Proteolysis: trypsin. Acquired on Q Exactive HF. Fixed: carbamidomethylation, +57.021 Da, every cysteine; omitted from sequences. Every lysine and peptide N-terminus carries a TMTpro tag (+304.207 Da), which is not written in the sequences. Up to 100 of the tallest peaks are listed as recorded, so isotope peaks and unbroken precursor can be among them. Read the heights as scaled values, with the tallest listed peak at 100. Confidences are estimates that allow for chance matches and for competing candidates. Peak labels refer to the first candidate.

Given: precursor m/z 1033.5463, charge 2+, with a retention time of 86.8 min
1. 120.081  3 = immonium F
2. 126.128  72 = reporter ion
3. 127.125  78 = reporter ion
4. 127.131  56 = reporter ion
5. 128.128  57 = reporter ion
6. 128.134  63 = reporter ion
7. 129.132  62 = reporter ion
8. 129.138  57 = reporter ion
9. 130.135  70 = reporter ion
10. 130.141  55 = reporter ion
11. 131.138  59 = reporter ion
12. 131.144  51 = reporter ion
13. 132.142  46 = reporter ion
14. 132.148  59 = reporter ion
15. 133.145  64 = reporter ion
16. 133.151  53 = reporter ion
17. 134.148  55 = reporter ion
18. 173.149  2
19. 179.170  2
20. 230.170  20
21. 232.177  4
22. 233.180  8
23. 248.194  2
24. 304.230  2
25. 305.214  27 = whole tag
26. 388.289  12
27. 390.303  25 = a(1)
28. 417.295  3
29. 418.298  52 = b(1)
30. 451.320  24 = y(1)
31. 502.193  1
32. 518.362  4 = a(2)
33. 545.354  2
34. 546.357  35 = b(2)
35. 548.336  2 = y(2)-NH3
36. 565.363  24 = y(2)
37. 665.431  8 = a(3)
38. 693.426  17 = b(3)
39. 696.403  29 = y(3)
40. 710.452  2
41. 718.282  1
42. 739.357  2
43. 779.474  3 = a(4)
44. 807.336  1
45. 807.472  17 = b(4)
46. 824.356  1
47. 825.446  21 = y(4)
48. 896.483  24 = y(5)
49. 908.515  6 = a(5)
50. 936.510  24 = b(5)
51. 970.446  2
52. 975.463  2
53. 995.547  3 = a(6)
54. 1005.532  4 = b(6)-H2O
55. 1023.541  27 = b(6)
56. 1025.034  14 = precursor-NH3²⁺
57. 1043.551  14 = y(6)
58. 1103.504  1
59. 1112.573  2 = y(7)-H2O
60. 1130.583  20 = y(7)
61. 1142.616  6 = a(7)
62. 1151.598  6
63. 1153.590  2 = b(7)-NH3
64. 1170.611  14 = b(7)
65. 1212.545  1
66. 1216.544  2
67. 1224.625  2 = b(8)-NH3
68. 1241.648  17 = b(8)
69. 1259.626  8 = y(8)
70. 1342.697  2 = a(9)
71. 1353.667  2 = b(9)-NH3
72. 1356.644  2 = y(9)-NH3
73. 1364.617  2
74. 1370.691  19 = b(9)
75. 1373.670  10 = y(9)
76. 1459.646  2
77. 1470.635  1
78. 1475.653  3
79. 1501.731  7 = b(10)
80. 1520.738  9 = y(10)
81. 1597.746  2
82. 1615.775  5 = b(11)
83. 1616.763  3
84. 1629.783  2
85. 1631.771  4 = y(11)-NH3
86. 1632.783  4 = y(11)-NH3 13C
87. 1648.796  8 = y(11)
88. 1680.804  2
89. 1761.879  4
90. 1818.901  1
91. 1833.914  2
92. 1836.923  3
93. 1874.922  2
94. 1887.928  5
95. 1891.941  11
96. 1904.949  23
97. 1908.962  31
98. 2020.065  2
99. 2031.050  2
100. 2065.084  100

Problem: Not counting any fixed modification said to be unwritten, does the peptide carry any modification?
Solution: No, none to report.

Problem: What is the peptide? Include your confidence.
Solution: IQFNESFAEMNK - 99%

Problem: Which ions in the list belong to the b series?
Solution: b1, b2, b3, b4, b5, b6, b7, b8, b9, b10 and b11.

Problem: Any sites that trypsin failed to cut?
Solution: No site was missed.

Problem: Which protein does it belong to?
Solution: Cytochrome c oxidase subunit 4 isoform 1, mitochondrial (Cox4i1, P10888), residues 84 to 95.